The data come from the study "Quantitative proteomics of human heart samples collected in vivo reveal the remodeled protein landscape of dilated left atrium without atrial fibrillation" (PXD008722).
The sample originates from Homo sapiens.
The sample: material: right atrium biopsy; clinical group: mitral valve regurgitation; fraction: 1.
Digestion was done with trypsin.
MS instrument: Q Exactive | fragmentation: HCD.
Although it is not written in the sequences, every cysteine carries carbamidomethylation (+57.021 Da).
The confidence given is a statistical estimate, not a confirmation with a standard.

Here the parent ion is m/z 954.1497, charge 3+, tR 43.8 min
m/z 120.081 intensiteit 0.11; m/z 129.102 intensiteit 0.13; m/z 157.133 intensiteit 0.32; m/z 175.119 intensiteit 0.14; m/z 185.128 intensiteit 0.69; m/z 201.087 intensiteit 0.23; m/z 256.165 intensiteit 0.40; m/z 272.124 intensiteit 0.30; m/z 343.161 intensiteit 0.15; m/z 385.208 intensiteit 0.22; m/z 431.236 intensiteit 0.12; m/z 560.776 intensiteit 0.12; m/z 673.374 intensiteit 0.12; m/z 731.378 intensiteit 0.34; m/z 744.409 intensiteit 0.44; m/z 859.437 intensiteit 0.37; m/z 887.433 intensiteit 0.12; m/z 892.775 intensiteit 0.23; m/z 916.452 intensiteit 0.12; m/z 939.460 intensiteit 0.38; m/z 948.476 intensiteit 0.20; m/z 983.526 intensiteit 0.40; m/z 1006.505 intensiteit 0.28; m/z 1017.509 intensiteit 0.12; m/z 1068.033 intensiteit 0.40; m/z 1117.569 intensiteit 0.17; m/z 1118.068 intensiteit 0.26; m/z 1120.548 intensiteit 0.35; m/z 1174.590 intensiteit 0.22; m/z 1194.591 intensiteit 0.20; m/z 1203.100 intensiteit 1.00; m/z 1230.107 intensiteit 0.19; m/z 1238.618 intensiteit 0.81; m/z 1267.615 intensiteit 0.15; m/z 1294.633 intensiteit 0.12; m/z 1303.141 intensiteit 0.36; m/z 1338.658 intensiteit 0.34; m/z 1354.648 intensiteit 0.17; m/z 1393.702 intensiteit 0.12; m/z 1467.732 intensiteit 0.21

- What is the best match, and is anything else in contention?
  LAAEAGNVTRPPTDLSFNFDANKQQR
Estimated probability: 0.99

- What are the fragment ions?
  imm. F at 120.081 | a2 at 157.133 | y1 at 175.119 | b2 at 185.128 | internal AE at 201.087 | b3 at 256.165 | internal AAE at 272.124 | internal AAEA at 343.161 | b4 at 385.208 | y3 at 431.236 | y9++ at 560.776 | y5 at 673.374 | y6 at 744.409 | y7 at 859.437 | y24+++ at 892.775 | y25+++ at 916.452 | y16++ at 939.460 | parent-NH3+++ at 948.476 | b10 at 983.526 | y8 at 1006.505 | y17++ at 1017.509 | y18++ at 1068.033 | y19++ at 1117.569 | y19++ iso1 at 1118.068 | y9 at 1120.548 | y20++ at 1174.590 | y21-NH3++ at 1194.591 | y21++ at 1203.100 | y22-NH3++ at 1230.107 | y22++ at 1238.618 | y10 at 1267.615 | y23-NH3++ at 1294.633 | y23++ at 1303.141 | y24++ at 1338.658 | y11 at 1354.648 | b14 at 1393.702 | y12 at 1467.732